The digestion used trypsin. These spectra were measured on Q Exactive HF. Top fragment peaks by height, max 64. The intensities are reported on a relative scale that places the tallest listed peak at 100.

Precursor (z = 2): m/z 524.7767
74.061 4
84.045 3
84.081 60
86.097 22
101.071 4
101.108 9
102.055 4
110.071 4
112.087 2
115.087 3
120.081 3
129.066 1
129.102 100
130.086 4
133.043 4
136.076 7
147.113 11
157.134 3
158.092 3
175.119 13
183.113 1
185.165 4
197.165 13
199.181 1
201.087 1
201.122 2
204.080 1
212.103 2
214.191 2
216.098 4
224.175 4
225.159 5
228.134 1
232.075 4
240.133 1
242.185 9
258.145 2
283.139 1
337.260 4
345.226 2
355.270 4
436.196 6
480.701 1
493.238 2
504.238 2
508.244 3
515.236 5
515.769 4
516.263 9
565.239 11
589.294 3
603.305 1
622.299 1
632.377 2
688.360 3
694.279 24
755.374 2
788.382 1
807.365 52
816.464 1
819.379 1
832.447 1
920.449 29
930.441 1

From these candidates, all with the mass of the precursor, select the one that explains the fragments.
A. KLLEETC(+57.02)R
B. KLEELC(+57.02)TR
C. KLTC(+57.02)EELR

A, sequence KLLEETC(+57.02)R. For the b and y ions, the match counts are 8 for A, 5 for B and 4 for C.

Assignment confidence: confident, 99%
Assigned peaks: 175.12 is y1 +R, 436.20 is y3 +TC(+57.02), 565.24 is y4 +E, 694.28 is y5 +E, 807.37 is y6 +L, 920.45 is y7 +L, 242.19 is b2 +KL, 355.27 is b3 +L, 158.09 is y1-17, 224.18 is b2-18, 225.16 is b2-17, 337.26 is b3-18, 101.11 is a1, 214.19 is a2, 515.77 is precursor-18^2+, 516.26 is precursor-17^2+, 74.06 is imm(T), 84.05 is imm(E-18), 84.08 is imm(K-17), 86.10 is imm(L/I), 102.06 is imm(E), 112.09 is imm(R-17), 133.04 is imm(C(cam))